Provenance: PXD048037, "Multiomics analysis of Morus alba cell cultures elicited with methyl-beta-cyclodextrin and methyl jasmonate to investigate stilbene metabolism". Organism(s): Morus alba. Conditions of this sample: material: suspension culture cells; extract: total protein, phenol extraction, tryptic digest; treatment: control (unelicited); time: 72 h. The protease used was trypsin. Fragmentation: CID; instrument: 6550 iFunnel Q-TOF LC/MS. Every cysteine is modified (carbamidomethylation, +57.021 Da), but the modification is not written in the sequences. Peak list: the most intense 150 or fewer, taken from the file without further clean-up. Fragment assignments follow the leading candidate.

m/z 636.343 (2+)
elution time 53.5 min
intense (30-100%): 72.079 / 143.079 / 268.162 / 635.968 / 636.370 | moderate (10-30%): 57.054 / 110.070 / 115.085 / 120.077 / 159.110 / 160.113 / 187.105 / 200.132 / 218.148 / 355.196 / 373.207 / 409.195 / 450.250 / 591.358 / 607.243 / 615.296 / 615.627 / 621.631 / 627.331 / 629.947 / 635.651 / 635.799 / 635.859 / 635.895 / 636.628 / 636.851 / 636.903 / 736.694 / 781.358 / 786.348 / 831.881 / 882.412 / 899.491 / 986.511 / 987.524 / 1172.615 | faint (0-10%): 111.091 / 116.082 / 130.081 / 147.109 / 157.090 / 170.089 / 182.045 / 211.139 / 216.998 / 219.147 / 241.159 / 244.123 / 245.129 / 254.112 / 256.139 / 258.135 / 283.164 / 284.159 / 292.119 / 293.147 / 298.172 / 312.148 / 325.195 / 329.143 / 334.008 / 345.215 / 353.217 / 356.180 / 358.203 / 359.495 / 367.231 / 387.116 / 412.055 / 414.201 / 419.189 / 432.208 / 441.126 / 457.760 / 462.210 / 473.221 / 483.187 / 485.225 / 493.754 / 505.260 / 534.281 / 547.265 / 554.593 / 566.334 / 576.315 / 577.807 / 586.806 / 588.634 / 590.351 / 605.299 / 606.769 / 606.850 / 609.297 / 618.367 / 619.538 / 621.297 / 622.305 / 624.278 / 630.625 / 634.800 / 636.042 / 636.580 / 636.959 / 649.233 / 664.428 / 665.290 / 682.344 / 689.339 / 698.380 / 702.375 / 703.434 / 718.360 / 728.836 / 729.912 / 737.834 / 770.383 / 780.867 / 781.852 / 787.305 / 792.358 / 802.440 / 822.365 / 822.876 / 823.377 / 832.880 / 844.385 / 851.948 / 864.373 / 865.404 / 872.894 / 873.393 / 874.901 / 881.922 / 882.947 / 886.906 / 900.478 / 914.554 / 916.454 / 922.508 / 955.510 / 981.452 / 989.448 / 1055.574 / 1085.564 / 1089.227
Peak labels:
72.08 Imm-V
268.16 b3-H2O
899.49 y8
187.11 b2
373.21 b4
218.15 y2
986.51 y9
627.33 prec-H2O 2+
355.20 b4-H2O
450.25 y8 2+
159.11 a2
1172.62 y11
147.11 y1
689.34 y6
493.75 y9 2+
1085.56 y10
462.21 y4
586.81 y11 2+
577.81 y11-H2O 2+
298.17 int(SPL)
534.28 y10-H2O 2+
284.16 int(VSP)
Suggested sequence: VSVSPLNLEDAK (confidence 0.90)
Mods: none
Chemical formula: C55H94N14O20
Calculated monoisotopic mass: 1270.6769 Da
Share of listed intensity explained: 28%
Measured neutral mass: 1270.671 Da
Residues the ladder does not order: P5-L6, N7-L8, E9-D10